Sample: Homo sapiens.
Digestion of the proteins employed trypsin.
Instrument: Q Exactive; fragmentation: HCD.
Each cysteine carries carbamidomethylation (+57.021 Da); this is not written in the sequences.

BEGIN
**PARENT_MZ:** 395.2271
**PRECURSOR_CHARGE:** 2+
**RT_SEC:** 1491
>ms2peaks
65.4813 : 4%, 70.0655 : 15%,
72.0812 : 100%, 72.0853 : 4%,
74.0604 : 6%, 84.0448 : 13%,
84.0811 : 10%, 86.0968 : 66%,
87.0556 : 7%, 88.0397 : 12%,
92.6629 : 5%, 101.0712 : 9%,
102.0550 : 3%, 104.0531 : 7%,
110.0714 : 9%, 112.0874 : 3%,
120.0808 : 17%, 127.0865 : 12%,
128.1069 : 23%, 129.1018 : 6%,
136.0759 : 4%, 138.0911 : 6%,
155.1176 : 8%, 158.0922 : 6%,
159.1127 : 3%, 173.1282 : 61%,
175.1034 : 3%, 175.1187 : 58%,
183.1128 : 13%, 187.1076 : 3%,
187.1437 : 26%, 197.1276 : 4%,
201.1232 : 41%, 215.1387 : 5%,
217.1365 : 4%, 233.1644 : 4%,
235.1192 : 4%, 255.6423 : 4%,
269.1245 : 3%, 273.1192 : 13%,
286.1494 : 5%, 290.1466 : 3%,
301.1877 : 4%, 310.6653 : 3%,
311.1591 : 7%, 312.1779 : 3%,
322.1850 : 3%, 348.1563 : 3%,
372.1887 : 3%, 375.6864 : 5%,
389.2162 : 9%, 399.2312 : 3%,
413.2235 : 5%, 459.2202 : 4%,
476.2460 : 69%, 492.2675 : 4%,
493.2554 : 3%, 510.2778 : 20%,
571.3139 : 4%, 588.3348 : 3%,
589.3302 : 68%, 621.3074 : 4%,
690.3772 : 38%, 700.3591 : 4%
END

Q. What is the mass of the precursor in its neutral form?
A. In daltons, 788.440, from (m/z − 1.00728) × 2.

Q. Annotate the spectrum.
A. y1 +R (175.12) | y2 +D (290.15) | y3 +V (389.22) | y4 +S (476.25) | y5 +I (589.33) | y6 +T (690.38) | b2 +VT (201.12) | y1-NH3 (158.09) | y2-NH3 (273.12) | y3-NH3 (372.19) | y4-NH3 (459.22) | y5-H2O (571.31) | b2-H2O (183.11) | a2 (173.13) | internal SV-CO (159.11) | internal SV (187.11) | internal TI-CO (187.14) | internal TI-H2O (197.13) | internal TI (215.14) | imm. V (72.08) | imm. T (74.06) | imm. L/I (86.10) | imm. D (88.04) | imm. R-NH3 (112.09)

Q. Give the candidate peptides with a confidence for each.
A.
  VTISVDR (99%)

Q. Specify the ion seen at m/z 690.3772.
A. It is y6 at m/z 690.3772: the last 6 residues (TISVDR), charge 1+.